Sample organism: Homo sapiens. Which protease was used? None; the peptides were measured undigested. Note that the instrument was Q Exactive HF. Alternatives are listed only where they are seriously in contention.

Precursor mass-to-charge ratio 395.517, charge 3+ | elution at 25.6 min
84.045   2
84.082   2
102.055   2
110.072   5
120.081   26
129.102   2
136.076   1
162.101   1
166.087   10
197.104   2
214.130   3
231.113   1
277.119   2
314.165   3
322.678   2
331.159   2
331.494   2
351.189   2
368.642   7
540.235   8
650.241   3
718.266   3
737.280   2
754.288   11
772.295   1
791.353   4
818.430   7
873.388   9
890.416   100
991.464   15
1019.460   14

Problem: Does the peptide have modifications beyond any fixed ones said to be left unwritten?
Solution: No, there is none to report.

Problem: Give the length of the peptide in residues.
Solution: 9 residues long.

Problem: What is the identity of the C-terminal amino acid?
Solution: Phenylalanine [F].

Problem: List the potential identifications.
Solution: GRHHRMDEF [0.99]

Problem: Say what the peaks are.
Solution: y1 at 166.087; b2 at 214.130; b3 at 351.189; b5++ at 322.678; b7 at 890.416; b8 at 1019.460; y2-H2O at 277.119; b2-NH3 at 197.104; b5-NH3++ at 314.165; b7-NH3 at 873.388; a8 at 991.464; int. HRMD at 540.235; immonium E-H2O at 84.045; immonium E at 102.055; immonium H at 110.072; immonium F at 120.081